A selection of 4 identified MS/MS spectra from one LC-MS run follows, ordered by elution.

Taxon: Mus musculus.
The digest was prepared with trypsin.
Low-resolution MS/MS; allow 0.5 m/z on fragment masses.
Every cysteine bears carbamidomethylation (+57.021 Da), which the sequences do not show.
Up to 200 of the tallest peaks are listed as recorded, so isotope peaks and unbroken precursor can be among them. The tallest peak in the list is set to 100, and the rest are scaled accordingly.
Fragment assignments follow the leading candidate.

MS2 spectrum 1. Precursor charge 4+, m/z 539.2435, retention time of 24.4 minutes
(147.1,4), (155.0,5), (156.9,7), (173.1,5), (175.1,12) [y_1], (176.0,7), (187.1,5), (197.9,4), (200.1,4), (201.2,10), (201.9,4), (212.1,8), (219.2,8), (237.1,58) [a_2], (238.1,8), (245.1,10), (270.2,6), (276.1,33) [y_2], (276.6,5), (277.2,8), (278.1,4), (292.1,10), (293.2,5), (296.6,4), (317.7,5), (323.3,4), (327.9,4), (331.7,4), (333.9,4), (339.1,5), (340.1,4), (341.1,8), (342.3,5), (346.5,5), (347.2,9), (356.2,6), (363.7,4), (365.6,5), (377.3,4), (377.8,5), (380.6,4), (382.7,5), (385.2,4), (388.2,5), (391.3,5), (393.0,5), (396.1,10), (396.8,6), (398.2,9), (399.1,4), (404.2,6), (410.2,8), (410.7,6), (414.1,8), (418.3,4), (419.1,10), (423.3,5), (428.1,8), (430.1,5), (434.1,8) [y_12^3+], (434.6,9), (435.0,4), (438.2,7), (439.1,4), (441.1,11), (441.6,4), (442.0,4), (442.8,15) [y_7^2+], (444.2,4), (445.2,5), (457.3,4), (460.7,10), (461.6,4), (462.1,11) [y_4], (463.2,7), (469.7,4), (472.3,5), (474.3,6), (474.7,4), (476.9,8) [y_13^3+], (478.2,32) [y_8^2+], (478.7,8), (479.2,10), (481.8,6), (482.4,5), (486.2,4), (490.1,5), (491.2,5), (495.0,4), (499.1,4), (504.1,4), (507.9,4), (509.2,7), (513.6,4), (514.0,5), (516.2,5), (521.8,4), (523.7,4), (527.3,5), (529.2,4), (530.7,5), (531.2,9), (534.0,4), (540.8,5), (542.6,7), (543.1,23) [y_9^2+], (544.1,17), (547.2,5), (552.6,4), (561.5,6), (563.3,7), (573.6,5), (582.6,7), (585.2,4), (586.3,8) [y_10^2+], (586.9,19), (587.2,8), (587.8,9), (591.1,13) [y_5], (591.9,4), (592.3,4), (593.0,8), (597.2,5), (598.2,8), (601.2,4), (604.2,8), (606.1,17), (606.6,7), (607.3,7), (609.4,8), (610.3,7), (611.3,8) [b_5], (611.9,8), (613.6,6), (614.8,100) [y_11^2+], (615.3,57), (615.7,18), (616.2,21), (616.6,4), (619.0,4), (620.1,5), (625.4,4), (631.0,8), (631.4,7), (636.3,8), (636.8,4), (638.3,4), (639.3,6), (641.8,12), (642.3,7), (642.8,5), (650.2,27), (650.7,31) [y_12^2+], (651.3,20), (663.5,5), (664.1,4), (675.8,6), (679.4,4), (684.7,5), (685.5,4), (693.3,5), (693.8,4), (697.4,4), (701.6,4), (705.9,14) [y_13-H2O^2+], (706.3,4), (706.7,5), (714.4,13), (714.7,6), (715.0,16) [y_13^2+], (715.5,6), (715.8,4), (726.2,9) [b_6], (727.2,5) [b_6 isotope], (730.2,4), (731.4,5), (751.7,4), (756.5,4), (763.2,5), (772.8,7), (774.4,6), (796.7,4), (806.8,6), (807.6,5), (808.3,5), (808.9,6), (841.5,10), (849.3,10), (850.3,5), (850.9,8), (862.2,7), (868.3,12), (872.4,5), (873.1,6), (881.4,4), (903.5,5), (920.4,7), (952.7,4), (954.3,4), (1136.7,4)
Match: TYKM(ox)ADEAGSEAHREGETR (firm, 99%)
Molecular formula: C86H136N28O35S | Monoisotopic mass: 2152.9444 Da | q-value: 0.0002 | Order not fixed by the main ion series: T1-A5, H13-R14, G16-E17

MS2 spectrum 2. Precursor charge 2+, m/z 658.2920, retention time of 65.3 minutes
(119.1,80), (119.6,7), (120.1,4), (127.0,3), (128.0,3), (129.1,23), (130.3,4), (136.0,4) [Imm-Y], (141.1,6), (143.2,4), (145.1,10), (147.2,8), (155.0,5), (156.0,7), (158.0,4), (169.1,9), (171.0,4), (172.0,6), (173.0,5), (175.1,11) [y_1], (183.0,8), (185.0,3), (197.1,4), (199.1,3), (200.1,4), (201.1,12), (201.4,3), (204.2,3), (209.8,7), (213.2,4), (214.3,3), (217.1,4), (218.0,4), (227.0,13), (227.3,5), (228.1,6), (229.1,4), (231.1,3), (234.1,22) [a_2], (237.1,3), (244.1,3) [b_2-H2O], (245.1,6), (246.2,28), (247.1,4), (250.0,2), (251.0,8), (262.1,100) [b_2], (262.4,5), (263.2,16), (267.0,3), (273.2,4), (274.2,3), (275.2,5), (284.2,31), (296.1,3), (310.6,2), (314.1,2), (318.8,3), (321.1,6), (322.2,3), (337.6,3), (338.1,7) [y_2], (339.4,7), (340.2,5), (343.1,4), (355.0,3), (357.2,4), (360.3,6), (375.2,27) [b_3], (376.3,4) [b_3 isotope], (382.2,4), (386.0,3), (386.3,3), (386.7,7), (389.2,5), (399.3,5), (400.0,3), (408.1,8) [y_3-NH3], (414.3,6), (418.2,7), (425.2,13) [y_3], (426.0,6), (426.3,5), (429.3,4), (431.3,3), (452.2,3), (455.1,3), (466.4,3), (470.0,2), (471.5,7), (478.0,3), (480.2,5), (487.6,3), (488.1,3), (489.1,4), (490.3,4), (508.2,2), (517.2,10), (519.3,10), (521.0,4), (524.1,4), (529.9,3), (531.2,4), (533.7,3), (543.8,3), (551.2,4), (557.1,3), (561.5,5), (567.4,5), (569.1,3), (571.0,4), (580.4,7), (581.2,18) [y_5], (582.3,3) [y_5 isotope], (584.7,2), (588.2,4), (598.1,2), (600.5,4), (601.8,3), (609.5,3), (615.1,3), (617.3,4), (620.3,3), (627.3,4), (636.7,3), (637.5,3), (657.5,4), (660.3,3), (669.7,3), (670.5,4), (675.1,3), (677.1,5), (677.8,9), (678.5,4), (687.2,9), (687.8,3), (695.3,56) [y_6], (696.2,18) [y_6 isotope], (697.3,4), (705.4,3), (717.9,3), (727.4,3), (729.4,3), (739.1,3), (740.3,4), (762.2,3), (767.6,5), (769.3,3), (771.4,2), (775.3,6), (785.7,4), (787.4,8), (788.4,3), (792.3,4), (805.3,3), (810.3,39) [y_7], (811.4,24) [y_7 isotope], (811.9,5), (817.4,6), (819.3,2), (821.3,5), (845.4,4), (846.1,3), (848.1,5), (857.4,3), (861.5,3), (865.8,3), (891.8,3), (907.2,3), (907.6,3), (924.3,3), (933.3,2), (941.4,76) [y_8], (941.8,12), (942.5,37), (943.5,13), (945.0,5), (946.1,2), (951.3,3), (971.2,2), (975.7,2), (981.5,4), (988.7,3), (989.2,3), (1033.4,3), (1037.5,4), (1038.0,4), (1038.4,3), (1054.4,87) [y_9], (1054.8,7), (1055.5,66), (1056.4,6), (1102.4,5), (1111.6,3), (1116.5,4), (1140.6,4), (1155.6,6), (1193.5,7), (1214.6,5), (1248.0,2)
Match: TCIMDNGVSYR (firm, 99%)
Molecular formula: C53H86N16O19S2 | Monoisotopic mass: 1314.5697 Da | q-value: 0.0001 | Order not fixed by the main ion series: T1-C2, G7-V8

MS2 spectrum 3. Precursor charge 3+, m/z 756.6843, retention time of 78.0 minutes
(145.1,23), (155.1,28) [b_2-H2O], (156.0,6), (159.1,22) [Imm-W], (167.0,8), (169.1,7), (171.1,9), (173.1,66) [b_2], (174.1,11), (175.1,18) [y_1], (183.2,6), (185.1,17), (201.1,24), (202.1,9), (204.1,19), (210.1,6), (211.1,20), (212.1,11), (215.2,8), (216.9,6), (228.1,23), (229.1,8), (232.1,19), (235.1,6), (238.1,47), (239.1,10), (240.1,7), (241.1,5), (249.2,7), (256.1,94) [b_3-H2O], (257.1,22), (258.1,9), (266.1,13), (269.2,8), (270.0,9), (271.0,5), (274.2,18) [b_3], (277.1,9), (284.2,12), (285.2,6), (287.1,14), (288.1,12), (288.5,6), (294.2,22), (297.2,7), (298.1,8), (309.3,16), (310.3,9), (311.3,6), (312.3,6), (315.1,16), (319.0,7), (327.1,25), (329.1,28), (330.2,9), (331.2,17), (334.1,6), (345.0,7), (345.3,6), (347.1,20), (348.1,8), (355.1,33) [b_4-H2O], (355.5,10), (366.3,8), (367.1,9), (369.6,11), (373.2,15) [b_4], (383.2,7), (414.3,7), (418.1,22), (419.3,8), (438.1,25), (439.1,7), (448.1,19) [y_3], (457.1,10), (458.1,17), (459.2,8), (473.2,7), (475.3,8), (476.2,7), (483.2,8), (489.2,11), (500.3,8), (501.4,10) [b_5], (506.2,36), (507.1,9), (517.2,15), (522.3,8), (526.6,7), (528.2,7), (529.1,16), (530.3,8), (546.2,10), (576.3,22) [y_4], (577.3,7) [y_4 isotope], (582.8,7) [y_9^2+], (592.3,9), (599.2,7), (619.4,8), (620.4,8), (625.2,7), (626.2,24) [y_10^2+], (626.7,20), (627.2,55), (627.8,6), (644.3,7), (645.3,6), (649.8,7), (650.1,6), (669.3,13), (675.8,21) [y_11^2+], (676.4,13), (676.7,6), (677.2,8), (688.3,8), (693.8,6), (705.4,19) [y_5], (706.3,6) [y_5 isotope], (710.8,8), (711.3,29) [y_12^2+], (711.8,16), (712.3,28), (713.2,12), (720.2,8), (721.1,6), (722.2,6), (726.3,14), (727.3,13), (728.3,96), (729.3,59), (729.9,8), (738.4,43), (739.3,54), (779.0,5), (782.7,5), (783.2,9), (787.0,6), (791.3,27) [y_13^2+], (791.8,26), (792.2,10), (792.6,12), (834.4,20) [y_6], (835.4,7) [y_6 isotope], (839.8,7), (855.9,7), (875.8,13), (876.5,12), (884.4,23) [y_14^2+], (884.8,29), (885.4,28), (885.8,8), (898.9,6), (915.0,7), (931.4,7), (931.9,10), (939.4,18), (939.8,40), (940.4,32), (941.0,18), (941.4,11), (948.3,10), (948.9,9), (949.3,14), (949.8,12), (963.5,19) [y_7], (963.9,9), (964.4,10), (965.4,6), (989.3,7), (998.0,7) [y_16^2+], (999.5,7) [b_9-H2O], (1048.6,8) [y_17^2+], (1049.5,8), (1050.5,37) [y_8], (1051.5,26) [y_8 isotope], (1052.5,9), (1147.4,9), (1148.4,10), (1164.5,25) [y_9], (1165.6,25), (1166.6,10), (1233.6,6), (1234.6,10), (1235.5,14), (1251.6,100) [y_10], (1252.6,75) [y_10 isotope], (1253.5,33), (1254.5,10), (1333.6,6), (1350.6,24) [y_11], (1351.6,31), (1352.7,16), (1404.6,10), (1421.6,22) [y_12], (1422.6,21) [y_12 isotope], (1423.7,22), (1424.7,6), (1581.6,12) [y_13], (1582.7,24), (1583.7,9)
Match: ATTVQWCAVSNSEEEKCLR (firm, 99%)
Molecular formula: C93H150N28O34S2 | Monoisotopic mass: 2267.0311 Da | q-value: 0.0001 | Order not fixed by the main ion series: A1-T2, C17-L18

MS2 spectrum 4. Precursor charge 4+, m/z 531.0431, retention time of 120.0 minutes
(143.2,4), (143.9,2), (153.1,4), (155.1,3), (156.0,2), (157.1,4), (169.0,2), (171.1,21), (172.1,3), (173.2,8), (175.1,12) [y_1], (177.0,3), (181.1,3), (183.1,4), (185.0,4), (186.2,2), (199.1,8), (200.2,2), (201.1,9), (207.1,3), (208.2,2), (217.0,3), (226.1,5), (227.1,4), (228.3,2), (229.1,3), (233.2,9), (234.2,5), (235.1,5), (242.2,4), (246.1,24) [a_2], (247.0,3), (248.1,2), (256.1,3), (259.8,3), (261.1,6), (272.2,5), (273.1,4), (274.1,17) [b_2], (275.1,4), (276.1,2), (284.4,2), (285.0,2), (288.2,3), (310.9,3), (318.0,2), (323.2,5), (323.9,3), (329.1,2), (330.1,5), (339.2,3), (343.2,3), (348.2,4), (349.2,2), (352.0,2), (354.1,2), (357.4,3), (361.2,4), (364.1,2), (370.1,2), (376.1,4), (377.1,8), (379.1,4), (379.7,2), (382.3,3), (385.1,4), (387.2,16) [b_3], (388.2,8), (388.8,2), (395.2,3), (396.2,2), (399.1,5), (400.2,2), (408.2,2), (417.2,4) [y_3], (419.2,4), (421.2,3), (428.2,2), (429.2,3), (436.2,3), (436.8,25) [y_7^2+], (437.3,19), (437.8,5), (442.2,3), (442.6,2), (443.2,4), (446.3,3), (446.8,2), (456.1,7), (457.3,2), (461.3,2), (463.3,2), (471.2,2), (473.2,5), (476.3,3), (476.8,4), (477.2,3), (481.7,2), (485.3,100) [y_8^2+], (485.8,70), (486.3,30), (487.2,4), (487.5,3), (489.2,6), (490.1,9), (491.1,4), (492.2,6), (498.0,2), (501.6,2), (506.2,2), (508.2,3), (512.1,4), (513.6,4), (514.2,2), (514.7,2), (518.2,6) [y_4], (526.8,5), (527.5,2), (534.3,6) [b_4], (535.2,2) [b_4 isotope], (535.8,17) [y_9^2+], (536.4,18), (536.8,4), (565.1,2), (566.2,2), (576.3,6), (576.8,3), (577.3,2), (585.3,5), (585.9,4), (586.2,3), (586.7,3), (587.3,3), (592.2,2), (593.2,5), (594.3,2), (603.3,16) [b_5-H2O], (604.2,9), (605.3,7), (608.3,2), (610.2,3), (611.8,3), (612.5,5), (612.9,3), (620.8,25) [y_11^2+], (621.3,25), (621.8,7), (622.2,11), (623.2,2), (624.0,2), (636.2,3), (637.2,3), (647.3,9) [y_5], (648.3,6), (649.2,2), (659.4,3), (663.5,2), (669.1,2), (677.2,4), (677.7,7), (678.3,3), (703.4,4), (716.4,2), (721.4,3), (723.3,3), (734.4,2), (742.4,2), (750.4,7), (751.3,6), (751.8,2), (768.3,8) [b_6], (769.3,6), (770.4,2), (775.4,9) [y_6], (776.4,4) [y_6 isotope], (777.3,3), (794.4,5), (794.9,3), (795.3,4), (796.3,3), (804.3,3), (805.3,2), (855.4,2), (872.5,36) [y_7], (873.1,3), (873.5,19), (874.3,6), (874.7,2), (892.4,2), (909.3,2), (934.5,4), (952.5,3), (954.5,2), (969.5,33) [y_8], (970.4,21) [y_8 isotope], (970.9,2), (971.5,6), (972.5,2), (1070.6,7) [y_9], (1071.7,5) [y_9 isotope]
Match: CLLFSFLAVTPPKETNKR (firm, 99%)
Molecular formula: C97H157N25O26S | Monoisotopic mass: 2120.1452 Da | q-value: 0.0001 | Order not fixed by the main ion series: C1-L2, S5-F6, A8-V9, N16-K17